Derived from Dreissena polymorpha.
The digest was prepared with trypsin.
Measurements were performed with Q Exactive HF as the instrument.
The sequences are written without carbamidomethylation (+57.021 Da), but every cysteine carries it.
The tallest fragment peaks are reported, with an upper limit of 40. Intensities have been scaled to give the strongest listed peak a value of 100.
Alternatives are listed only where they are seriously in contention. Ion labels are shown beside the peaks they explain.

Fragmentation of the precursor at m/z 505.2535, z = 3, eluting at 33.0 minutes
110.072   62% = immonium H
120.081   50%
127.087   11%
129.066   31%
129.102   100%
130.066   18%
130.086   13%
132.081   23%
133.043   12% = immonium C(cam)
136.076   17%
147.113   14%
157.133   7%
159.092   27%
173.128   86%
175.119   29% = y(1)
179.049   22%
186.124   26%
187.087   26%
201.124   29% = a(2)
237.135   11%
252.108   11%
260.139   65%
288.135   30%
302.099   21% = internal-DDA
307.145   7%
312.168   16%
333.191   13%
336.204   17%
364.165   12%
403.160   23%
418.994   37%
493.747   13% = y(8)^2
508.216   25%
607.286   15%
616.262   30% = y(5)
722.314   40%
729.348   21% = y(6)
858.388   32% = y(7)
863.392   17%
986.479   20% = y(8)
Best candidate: LDDAIKEIGSCHR - 90%
Elemental formula: C62H104N20O22S | Calculated monoisotopic mass: 1512.7355 Da | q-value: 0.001